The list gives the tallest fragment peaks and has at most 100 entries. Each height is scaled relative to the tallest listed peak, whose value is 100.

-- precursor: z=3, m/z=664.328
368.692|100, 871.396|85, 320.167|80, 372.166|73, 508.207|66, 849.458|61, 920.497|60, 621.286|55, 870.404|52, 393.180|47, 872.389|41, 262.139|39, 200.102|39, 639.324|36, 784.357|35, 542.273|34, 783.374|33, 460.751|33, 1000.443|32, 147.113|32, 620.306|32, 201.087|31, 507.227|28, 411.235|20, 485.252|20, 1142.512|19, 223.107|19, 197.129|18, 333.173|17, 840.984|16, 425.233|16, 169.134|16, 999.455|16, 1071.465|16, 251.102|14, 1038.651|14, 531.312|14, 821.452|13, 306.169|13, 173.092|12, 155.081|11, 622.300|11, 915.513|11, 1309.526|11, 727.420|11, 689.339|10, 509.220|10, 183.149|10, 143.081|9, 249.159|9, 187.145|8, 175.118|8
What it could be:
  AYHIGPPLAAESYLN(+0.98)MDK | 85%
  anything else | 15%
Mods: deamidation on N15 | Formula: C90H135N21O28S | Monoisotopic mass: 1989.9506 Da | Backbone bonds with an ion: 15 of 17 | Protein: Methylcrotonoyl-CoA carboxylase subunit alpha, mitochondrial (mccc-1, O45430) | Residues whose order the peaks leave open: A1-H3
Assigned peaks:
147.113: y1+
262.139: y2+
393.180: y3+
508.207: y4+
621.286: y5+
784.357: y6+
871.396: y7+
1000.443: y8+
1071.465: y9+
1142.512: y10+
372.166: b3+
485.252: b4+
542.273: b5+
639.324: b6+
320.167: b6++
368.692: b7++
849.458: b8+
425.233: b8++
920.497: b9+
460.751: b9++
870.404: y16-NH3++
143.081: internal-AA
155.081: internal-GP
173.092: internal-AE-CO
201.087: internal-AE
223.107: internal-SY-CO
251.102: internal-SY

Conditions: Sample: Caenorhabditis elegans. The enzyme used for digestion was trypsin. The instrument in this experiment was Q Exactive HF; ions were fragmented by HCD.